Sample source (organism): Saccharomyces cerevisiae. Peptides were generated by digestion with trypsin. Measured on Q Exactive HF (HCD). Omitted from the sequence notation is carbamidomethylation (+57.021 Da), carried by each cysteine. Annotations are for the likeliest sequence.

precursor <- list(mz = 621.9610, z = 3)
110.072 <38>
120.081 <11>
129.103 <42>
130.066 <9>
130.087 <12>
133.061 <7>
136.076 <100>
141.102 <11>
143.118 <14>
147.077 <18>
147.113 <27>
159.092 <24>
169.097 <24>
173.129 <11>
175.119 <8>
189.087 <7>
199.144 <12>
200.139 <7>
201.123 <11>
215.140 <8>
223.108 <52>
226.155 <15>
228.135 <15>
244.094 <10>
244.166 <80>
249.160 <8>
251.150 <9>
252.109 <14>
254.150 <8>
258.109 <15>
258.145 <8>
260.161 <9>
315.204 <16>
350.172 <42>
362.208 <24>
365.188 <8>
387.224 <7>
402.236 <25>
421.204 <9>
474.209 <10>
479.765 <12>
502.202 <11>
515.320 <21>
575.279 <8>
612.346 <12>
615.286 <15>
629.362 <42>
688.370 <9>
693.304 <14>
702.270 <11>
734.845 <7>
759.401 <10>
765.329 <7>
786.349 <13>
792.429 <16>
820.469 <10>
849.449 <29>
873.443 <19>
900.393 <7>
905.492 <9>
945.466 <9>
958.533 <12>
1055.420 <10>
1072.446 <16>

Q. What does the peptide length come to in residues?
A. 17 residues in total.

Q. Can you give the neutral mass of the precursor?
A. 1862.861 Da; that is (m/z − 1.00728) times 3.

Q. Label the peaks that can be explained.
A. y(1) 147.113, y(2) 244.166, y(3) 315.204, y(4) 402.236, y(5) 515.320, y(6) 629.362, y(7) 792.429, y(8) 849.449, b(4) 502.202, b(5) 615.286, b(7) 786.349, b(8) 900.393, b(10) 1072.446, y(1)-18 129.103, y(1)-17 130.087, y(2)-18 226.155, y(5)-18^2 249.160, b(10)-17 1055.420, a(2) 223.108, a(4) 474.209, internal-AP-28 141.102, internal-AP 169.097, internal-LS-28 173.129, internal-NL-28 200.139, internal-LS 201.123, internal-NL 228.135, internal-HL 251.150, internal-NH 252.109, imm(H) 110.072, imm(Y) 136.076

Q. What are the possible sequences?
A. SYNHLGNNDGYNLSAPK, 0.99

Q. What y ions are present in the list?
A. y1, y2, y3, y4, y5, y6, y7 and y8.

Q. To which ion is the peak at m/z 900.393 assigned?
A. The peak at m/z 900.393 is assigned to b(8), which represents the first 8 residues (SYNHLGNN), charge 1+.